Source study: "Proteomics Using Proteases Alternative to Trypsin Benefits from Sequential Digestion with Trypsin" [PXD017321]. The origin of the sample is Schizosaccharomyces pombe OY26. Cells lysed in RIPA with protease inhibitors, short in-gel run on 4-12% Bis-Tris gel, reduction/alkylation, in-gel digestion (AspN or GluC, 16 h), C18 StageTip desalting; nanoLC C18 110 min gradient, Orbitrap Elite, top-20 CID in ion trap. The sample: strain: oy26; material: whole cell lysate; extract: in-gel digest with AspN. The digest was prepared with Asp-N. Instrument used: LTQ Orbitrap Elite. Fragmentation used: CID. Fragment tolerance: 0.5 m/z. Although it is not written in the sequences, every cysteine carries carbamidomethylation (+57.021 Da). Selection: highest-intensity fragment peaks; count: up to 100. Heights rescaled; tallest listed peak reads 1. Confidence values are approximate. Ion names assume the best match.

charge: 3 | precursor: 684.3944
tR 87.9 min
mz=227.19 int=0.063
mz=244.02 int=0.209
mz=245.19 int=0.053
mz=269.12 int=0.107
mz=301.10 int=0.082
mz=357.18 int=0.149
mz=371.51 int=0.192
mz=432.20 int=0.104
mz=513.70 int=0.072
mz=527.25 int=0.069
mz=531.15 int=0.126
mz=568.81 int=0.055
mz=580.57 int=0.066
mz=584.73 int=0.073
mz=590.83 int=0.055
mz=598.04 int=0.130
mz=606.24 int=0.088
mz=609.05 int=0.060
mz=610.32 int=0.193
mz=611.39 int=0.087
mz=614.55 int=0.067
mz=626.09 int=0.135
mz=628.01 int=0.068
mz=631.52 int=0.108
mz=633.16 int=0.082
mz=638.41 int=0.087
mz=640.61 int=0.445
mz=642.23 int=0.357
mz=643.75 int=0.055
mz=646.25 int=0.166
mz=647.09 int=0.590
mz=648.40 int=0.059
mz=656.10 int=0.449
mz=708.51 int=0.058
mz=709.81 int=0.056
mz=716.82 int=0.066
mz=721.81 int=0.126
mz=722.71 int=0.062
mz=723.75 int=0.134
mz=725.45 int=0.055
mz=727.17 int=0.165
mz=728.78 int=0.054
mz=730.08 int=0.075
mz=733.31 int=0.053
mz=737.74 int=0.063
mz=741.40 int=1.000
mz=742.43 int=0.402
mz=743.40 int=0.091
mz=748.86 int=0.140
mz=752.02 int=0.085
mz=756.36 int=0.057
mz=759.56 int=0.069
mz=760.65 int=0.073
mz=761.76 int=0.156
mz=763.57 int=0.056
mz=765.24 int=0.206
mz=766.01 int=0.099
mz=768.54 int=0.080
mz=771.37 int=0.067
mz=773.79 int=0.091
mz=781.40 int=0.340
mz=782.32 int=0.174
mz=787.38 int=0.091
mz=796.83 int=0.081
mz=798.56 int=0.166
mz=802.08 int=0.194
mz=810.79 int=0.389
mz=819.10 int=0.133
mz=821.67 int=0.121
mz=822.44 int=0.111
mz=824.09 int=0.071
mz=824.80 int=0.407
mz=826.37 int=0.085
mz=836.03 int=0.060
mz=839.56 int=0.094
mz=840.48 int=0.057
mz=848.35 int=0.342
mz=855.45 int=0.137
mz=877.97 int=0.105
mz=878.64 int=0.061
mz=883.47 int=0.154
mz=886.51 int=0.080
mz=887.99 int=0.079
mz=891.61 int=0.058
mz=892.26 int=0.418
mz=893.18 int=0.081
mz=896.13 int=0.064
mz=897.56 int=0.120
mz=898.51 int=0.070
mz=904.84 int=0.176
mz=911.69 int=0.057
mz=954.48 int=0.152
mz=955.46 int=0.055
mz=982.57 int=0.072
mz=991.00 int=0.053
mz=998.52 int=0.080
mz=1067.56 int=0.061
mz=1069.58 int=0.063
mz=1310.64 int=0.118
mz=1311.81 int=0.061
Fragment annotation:
269.12,y2 +HL
432.20,y3 +Y
531.15,y4 +V
741.40,y6 +PI
897.56,y8 +GV
998.52,y9 +T
1069.58,y10 +A
798.56,y14++
848.35,y15++ +V
904.84,y16++ +I
646.25,y17+++ +Q
244.02,b2 +DQ
357.18,b3 +I
982.57,b8
606.24,b11++ +ATG
1310.64,b12 +V
656.10,b12++
810.79,b15++ +PIV
892.26,b16++ +Y
647.09,b12-H2O++
752.02,b14-H2O++
742.43,y6 M+1
898.51,y8 M+1
Possible peptides:
1. DQIVKRELATGVPIVYHL	99%
Mass error: +1.9 ppm | Share of listed intensity explained: 40% | Bonds covered: 12 of 17 | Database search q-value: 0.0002 | Source protein: Phosphoglycerate mutase (gpm1, P36623) | Organism: Schizosaccharomyces pombe